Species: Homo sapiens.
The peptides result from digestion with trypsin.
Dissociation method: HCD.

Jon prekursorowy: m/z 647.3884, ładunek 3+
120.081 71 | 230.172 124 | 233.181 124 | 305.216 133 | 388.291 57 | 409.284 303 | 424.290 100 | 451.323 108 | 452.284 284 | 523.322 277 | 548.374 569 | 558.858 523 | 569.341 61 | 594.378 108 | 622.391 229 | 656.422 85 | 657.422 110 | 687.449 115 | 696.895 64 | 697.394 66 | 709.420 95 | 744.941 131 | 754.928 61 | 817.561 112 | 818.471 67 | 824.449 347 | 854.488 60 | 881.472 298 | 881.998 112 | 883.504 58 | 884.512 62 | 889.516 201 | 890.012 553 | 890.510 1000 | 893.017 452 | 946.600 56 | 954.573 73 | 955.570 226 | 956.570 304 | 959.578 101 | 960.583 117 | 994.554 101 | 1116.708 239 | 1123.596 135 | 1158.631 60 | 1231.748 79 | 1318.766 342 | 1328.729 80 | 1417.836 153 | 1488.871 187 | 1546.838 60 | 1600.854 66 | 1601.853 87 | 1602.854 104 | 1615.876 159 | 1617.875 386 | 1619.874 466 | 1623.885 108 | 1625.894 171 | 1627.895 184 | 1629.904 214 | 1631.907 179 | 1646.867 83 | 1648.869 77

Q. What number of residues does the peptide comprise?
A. Length: 12 residues.

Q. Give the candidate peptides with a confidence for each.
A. [TMTpro]-FAVSDGLELRPK[TMTpro] (confidence 99%)

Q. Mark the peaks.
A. 451.323 [y1] | 548.374 [y2] | 817.561 [y4] | 409.284 [y4^2] | 946.600 [y5] | 1116.708 [y7] | 558.858 [y7^2] | 1318.766 [y9] | 1417.836 [y10] | 1488.871 [y11] | 744.941 [y11^2] | 452.284 [b1] | 523.322 [b2] | 622.391 [b3] | 709.420 [b4] | 824.449 [b5] | 881.472 [b6] | 994.554 [b7] | 1123.596 [b8] | 696.895 [b10^2] | 687.449 [y3-NH3] | 424.290 [a1] | 120.081 [Imm-F] | 305.216 [tag ion] | 697.394 [b10^2 isotope]